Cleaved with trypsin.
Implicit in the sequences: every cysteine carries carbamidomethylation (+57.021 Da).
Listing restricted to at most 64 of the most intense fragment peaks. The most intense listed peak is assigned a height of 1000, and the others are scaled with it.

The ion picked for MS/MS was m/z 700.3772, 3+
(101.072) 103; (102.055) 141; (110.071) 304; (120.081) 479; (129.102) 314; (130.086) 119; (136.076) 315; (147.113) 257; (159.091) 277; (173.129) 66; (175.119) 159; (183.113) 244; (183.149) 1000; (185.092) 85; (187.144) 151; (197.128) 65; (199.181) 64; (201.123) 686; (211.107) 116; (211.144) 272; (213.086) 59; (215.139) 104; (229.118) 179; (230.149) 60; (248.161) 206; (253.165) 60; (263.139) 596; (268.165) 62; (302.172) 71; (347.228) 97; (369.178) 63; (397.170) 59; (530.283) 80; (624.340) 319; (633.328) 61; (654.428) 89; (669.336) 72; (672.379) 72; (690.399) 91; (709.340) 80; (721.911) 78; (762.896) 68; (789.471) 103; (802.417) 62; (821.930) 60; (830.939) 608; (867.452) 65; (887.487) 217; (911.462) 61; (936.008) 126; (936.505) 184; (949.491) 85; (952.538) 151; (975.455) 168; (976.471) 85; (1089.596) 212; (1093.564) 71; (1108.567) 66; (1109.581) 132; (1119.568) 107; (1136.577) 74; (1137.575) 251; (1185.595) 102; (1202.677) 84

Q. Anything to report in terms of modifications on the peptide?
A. Yes, this peptide carries deamidation on Q15.

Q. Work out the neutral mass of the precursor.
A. 2098.110 Da, found by subtracting 1.00728 from the m/z and multiplying the difference by 3.

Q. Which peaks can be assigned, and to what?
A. 147.113 y1+; 248.161 y2+; 347.228 y3+; 690.399 y6+; 789.471 y7+; 952.538 y8+; 1089.596 y9+; 1202.677 y10+; 802.417 y13++; 830.939 y14++; 887.487 y15++; 936.008 y16++; 624.340 y16+++; 229.118 b2+; 129.102 y1-H2O+; 130.086 y1-NH3+; 230.149 y2-H2O+; 821.930 y14-H2O++; 211.107 b2-H2O+; 102.055 a1+; 201.123 a2+; 183.149 internal-PI-CO; 187.144 internal-TL-CO; 197.128 internal-VP; 211.144 internal-PI; 215.139 internal-TL; 263.139 internal-YV; 268.165 internal-PIG; 669.336 internal-PIGSWQ; 101.072 Imm-Q; 110.071 Imm-H; 136.076 Imm-Y; 159.091 Imm-W; 936.505 y16++ iso1

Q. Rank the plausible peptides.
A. EVPIGSWQLHYVTLQ(deam)VTK, probability 95%